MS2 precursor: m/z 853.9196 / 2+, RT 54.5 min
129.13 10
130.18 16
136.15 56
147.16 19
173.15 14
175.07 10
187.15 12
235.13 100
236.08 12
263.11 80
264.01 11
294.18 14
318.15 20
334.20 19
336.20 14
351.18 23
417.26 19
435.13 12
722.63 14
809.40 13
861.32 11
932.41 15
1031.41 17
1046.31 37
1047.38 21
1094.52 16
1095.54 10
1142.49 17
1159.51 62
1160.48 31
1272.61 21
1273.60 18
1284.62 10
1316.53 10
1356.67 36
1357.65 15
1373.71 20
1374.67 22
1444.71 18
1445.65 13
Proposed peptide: VYATILNAGTNTDGFK and a sodium ion in place of a proton (+21.982 Da), position not fixed by the fragments (0.90)
Protein: Fatty acid synthase (FASN, P49327) | Protein's organism: Homo sapiens
Peak annotations:
129.13 10 y1-H2O
130.18 16 y1-NH3
136.15 56 Imm-Y
147.16 19 y1
173.15 14 unknown
175.07 10 unknown
187.15 12 unknown
235.13 100 a2
236.08 12 unknown
263.11 80 b2
264.01 11 unknown
294.18 14 y2
318.15 20 unknown
334.20 19 b3
336.20 14 unknown
351.18 23 y3
417.26 19 b4-H2O
435.13 12 b4
722.63 14 unknown
809.40 13 unknown
861.32 11 y8
932.41 15 y9
1031.41 17 unknown
1046.31 37 y10
1047.38 21 y10 isotope
1094.52 16 unknown
1095.54 10 unknown
1142.49 17 y11-NH3
1159.51 62 y11
1160.48 31 y11 isotope
1272.61 21 y12
1273.60 18 y12 isotope
1284.62 10 unknown
1316.53 10 unknown
1356.67 36 b13
1357.65 15 b13 isotope
1373.71 20 y13
1374.67 22 unknown
1444.71 18 y14
1445.65 13 y14 isotope

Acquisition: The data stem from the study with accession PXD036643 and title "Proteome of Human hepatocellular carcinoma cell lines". Sample from Homo sapiens. Recorded for this sample: run type: fraction series; strain: HCCLM3; material: cultured cells; health: hepatocellular carcinoma; medium: DMEM with 10% fetal bovine serum; extract: whole-cell lysate tryptic peptides, high-pH reversed-phase fractionated; fraction: 6. Digest: trypsin. Which instrument and fragmentation? Q Exactive HF and HCD. Expect fragment mass errors of up to 0.5 m/z.